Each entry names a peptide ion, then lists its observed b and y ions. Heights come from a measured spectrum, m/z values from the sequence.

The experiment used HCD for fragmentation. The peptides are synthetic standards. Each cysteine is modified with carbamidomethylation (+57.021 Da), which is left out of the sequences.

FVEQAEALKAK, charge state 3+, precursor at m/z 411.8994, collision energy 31
147.113	100 [y1]
730.446	71 [y7]
530.366	68 [y5]
659.409	47 [y6]
346.245	44 [y3]
218.150	38 [y2]
459.329	37 [y4]
247.144	31 [b2]
494.277	31 [y9^2+]
858.504	17 [y8]
365.727	14 [y7^2+]
543.811	14 [y10^2+]
429.756	8 [y8^2+]
265.687	7 [y5^2+]
376.187	6 [b3]
504.245	6 [b4]

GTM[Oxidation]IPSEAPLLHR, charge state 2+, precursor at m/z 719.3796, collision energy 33
1019.563	100 [y9]
306.112	40 [b3]
635.399	10 [y5]
706.436	10 [y6]
510.285	8 [y9^2+]
922.510	7 [y8]
1132.647	6 [y10]
175.119	5 [y1]
312.178	4 [y2]
419.196	4 [b4]
835.478	3 [y7]
425.262	2 [y3]
566.827	2 [y10^2+]

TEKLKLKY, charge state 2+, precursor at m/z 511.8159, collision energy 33
792.534	100 [y6]
421.279	93 [b7^2+]
664.439	70 [y5]
182.081	68 [y1]
231.098	68 [b2]
310.176	68 [y2]
396.771	63 [y6^2+]
472.277	54 [b4]
551.355	48 [y4]
713.456	42 [b6]
423.260	25 [y3]
461.292	19 [y7^2+]
359.193	17 [b3]
600.372	14 [b5]
841.551	9 [b7]
921.577	8 [y7]

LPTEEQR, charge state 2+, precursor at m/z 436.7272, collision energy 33
662.310	100 [y5]
380.185	76 [y6^2+]
759.363	44 [y6]
561.263	38 [y4]
303.178	17 [y2]
432.220	14 [y3]
175.119	7 [y1]
211.144	6 [b2]

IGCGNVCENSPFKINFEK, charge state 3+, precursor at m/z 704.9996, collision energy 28
1000.454	100 [y17^2+]
756.861	75 [y12^2+]
891.928	61 [y15^2+]
971.943	28 [y16^2+]
806.395	26 [y13^2+]
1022.567	22 [y8]
863.417	21 [y14^2+]
171.113	18 [b2]
537.267	18 [y4]
331.143	15 [b3]
147.113	14 [y1]
650.351	12 [y5]
423.224	10 [y3]
511.787	10 [y8^2+]
676.846	10 [y11^2+]
1223.642	9 [y10]
1512.715	9 [y12]
276.155	8 [y2]
1109.599	8 [y9]
612.325	7 [y10^2+]
778.446	6 [y6]
1352.684	6 [y11]
555.303	5 [y9^2+]
502.208	4 [b5]
925.514	4 [y7]
601.276	3 [b6]
761.307	3 [b7]
845.887	3 [b15^2+]
983.943	3 [b17^2+]
388.165	2 [b4]
919.422	2 [b16^2+]
1463.641	2 [b13]
1091.424	1 [b10]

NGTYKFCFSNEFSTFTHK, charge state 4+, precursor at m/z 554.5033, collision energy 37
720.367	100 [y6]
284.172	59 [y2]
532.288	45 [y4]
633.336	43 [y5]
385.219	40 [y3]
867.436	40 [y7]
147.113	24 [y1]
172.072	13 [b2]
996.479	12 [y8]
317.171	9 [y5^2+]
360.687	9 [y6^2+]
599.280	9 [y10^2+]
273.119	7 [b3]
871.377	7 [b7]
711.346	6 [b6]
436.192	5 [b7^2+]
266.648	4 [y4^2+]
674.785	3 [b11^2+]
1018.445	3 [b8]

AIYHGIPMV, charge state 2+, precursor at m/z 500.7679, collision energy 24
655.356	100 [b6]
346.180	67 [y3]
883.449	58 [b8]
376.708	50 [b7^2+]
118.086	31 [y1]
542.272	15 [b5]
249.127	9 [y2]
752.409	7 [b7]
442.228	6 [b8^2+]
816.407	5 [y7]
485.251	3 [b4]
185.128	2 [b2]
328.182	2 [b6^2+]

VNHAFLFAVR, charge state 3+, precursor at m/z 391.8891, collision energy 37
345.224	100 [y3]
492.293	76 [y4]
175.119	69 [y1]
351.178	51 [b3]
422.215	42 [b4]
274.187	29 [y2]
569.283	17 [b5]
605.377	9 [y5]
752.445	5 [y6]
823.482	5 [y7]
214.119	2 [b2]
682.367	2 [b6]
246.650	1 [y4^2+]

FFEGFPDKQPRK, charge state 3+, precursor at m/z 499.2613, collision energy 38
434.754	100 [y7^2+]
868.500	95 [y7]
147.113	70 [y1]
656.420	54 [y5]
400.267	43 [y3]
601.320	26 [y10^2+]
771.447	23 [y6]
536.799	16 [y9^2+]
508.288	12 [y8^2+]
295.144	11 [b2]
674.854	10 [y11^2+]
328.714	9 [y5^2+]
1072.590	9 [y9]
386.227	6 [y6^2+]
303.214	5 [y2]

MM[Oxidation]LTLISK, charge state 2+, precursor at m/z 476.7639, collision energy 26
674.445	100 [y6]
821.480	42 [y7]
279.083	36 [b2]
561.361	29 [y5]
234.145	25 [y2]
347.229	10 [y3]
411.244	9 [y7^2+]
460.313	8 [y4]
147.113	7 [y1]
392.167	7 [b3]
606.299	5 [b5]
493.215	4 [b4]
719.383	3 [b6]